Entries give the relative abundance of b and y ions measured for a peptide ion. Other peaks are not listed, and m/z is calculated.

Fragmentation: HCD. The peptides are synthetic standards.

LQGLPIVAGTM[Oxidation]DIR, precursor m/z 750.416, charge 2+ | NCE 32
175.12	20	y1
242.15	36	b2
288.20	23	y2
299.17	100	b3
390.19	2	y7++
403.23	1	y3
412.26	10	b4
509.31	2	b5
544.79	6	y10++
550.27	2	y4
622.39	3	b6
651.31	1	y5
708.33	13	y6
779.37	17	y7
878.44	17	y8
991.52	4	y9
1088.58	77	y10
1097.60	2	b11
1258.68	11	y12

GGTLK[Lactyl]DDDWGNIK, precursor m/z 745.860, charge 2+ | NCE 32
115.05	2	b2
147.11	26	y1
216.10	54	b3
260.20	15	y2
329.18	13	b4
374.24	9	y3
431.26	34	y4
529.30	6	b5
559.24	2	b10++
581.77	13	y9++
616.26	1	b11++
617.34	46	y5
638.31	6	y10++
644.32	1	b6
688.84	1	y11++
732.37	20	y6
759.35	1	b7
847.39	24	y7
874.38	1	b8
962.42	100	y8
1117.48	1	b10
1162.54	71	y9
1231.52	1	b11
1275.62	11	y10

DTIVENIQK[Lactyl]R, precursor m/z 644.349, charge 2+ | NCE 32
175.12	29	y1
217.08	32	b2
330.17	41	b3
365.71	1	y5++
375.24	14	y2
429.23	12	b4
430.24	6	y6++
479.77	4	y7++
503.29	30	y3
558.28	2	b5
586.84	1	y9++
616.38	18	y4
672.32	2	b6
730.42	47	y5
785.40	4	b7
859.46	100	y6
913.46	1	b8
958.53	65	y7
1071.62	10	y8
1113.58	1	b9

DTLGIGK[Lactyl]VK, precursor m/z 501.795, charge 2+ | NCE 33
147.11	29	y1
217.08	29	b2
246.18	13	y2
308.71	2	y5++
330.17	8	b3
387.19	14	b4
393.76	2	y7++
446.30	6	y3
503.32	53	y4
616.40	17	y5
673.42	100	y6
786.51	30	y7

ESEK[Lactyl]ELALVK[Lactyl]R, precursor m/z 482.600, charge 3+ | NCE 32
175.12	25	y1
188.12	1	y2++
217.08	4	b2
237.66	8	y3++
273.62	1	b4++
294.20	15	y4++
329.72	2	y5++
338.15	4	b5++
346.12	2	b3
375.24	36	y2
386.26	1	y6++
394.69	1	b6++
430.21	1	b7++
474.30	100	y3
546.24	6	b4
550.84	1	y8++
587.39	86	y4
615.36	1	y9++
636.34	1	b10++
658.42	49	y5
675.28	25	b5
771.51	5	y6
788.37	9	b6
859.40	9	b7
900.55	1	y7
972.49	2	b8
1071.56	1	b9

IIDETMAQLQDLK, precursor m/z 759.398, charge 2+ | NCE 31
147.11	30	y1
227.18	57	b2
260.20	25	y2
342.20	37	b3
375.22	25	y3
471.24	8	b4
473.75	1	y8++
503.28	35	y4
524.28	1	y9++
572.29	7	b5
616.37	35	y5
703.33	4	b6
744.43	27	y6
774.37	3	b7
815.46	62	y7
902.43	5	b8
946.50	49	y8
1015.51	2	b9
1047.55	46	y9
1143.57	1	b10
1176.59	18	y10
1258.60	1	b11
1291.62	100	y11
1371.68	1	b12
1404.70	7	y12

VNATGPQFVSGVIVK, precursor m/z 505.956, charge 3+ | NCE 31
147.11	58	y1
214.12	34	b2
246.18	15	y2
351.23	4	y7++
359.27	7	y3
386.20	3	b4
458.33	7	y4
515.36	13	y5
537.32	2	y10++
540.28	11	b6
602.39	100	y6
668.34	21	b7
701.46	30	y7
708.90	4	y14++
815.40	14	b8
848.52	21	y8
976.58	4	y9
1073.64	2	y10

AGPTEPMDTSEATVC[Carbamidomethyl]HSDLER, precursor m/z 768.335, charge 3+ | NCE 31
129.07	5	b2
175.12	22	y1
209.13	1	y3++
226.12	7	b3
304.16	5	y2
327.17	10	b4
378.69	1	y6++
417.25	15	y3
456.21	12	b5
458.70	4	y7++
553.26	5	b6
558.76	3	y9++
594.28	5	y10++
619.30	15	y5
658.80	5	y11++
702.31	7	y12++
752.84	19	y13++
756.36	16	y6
810.35	12	y14++
875.87	10	y15++
900.38	2	b9
916.39	42	y7
924.40	100	y16++
988.92	3	y17++
1000.42	1	b19++
1015.46	11	y8
1039.44	4	y18++
1116.45	1	b11
1116.51	15	y9
1187.49	1	b12
1187.55	14	y10
1316.59	5	y11
1403.62	7	y12
1504.67	1	y13
1619.70	3	y14
1750.74	1	y15